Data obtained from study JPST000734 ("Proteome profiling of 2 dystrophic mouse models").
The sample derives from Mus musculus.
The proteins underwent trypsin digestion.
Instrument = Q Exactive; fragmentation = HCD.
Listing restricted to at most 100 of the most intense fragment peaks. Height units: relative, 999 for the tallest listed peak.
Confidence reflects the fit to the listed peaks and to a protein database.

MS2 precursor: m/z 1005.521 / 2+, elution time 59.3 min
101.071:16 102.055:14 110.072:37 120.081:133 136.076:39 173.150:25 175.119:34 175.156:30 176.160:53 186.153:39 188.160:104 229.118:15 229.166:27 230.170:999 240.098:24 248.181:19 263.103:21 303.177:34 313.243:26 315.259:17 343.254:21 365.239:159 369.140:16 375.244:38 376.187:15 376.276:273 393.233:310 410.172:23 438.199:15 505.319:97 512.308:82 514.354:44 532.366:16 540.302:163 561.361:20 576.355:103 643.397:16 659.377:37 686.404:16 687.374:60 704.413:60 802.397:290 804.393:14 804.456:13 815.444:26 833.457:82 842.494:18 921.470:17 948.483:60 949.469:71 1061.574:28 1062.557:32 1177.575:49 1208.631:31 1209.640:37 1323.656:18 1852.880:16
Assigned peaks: 376.28 -> y1, 505.32 -> y2, 576.36 -> y3, 704.41 -> y4, 833.46 -> y5, 948.48 -> y6, 1061.57 -> y7, 1208.63 -> y8, 1323.66 -> y9, 393.23 -> b1, 540.30 -> b2, 687.37 -> b3, 802.40 -> b4, 949.47 -> b5, 1062.56 -> b6, 1177.58 -> b7, 686.40 -> y4-H2O, 815.44 -> y5-H2O, 365.24 -> a1, 512.31 -> a2, 659.38 -> a3, 921.47 -> a5, 229.12 -> internal-LD, 263.10 -> internal-FD, 376.19 -> internal-DFL, 410.17 -> internal-FFD, 101.07 -> imm. Q, 102.06 -> imm. E, 120.08 -> imm. F, 136.08 -> imm. Y, 230.17 -> intact tag, 1209.64 -> y8 M+1
Candidate: [TMT6plex]-YFFDFLDEQAEK[TMT6plex]
Confidence: 0.99
Modified residues: a TMT 6/10/11-plex tag on the N-terminus and a TMT 6/10/11-plex tag on K12; Chemical formula: C90[13C]8H138N16[15N]2O27; Matched intensity: 83%; Backbone bonds with an ion: 11 of 11; Residues the ladder does not order: none